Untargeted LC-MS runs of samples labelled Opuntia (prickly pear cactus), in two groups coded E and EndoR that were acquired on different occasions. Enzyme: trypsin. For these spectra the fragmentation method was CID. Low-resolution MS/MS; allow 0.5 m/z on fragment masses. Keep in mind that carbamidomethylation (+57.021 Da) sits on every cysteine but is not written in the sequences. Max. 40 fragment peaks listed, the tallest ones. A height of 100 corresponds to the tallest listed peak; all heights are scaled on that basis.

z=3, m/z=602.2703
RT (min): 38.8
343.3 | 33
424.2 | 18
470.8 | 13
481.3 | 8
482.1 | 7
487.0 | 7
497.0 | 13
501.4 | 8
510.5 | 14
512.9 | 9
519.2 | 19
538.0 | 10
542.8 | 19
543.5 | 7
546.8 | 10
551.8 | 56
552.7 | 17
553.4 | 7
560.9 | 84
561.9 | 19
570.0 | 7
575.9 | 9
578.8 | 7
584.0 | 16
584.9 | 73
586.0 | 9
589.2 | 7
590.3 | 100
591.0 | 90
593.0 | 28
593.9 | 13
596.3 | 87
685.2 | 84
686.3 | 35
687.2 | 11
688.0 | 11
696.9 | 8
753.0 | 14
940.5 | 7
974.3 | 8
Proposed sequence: MTHNSFEDGTPTWGPK
Chance of being right: 0.90
Molecular formula: C79H113N21O26S
Cleavages seen: 6 of 15
Neutral mass: 1803.789 Da
Assigned peaks: {"y6^2": 343.3, "b7^2": 424.2, "y9-H2O^2": 470.8, "b8^2": 482.1, "y4": 487.0, "b9-H2O^2": 501.4, "b9^2": 510.5, "b10-H2O^2": 551.8, "b10^2": 560.9, "parent-H2O^3": 596.3, "y6": 685.2, "y6 iso1": 686.3, "b13^2": 753.0, "y9-H2O": 940.5}